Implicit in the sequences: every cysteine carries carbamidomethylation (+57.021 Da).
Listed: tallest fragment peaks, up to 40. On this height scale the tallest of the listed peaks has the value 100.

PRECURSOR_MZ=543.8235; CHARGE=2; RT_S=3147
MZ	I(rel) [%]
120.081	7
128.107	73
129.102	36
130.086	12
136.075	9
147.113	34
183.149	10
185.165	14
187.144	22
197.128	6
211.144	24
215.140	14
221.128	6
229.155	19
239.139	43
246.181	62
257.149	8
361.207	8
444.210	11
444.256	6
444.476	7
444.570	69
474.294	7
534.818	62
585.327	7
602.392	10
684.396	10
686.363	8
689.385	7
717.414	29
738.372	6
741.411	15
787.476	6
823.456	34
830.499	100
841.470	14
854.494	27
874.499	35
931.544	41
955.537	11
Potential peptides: {"[+42.0106]-LTLDKLDVK": "99%"}
Elemental formula: C49H87N11O16
Cleavages seen: 8 of 8
Source protein: Phosphoglycerate kinase 1 (PGK1, P00558)
Location: 7-15
Neutral mass: 1085.632 Da
Residues the ladder does not order: none
Annotation: 830.499 y7 | 128.107 a1 | 246.181 y2 | 534.818 p-H2O 2+ | 239.139 b2-H2O | 931.544 y8 | 129.102 y1-H2O | 823.456 b7-H2O | 147.113 y1 | 717.414 y6 | 187.144 int. TL-CO | 229.155 a2 | 215.140 int. TL | 841.470 b7 | 130.086 y1-NH3 | 602.392 y5 | 257.149 b2 | 361.207 y3 | 474.294 y4 | 197.128 int. TL-H2O

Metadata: Origin (species): Homo sapiens. Proteolysis: trypsin. Fragmentation was carried out by HCD.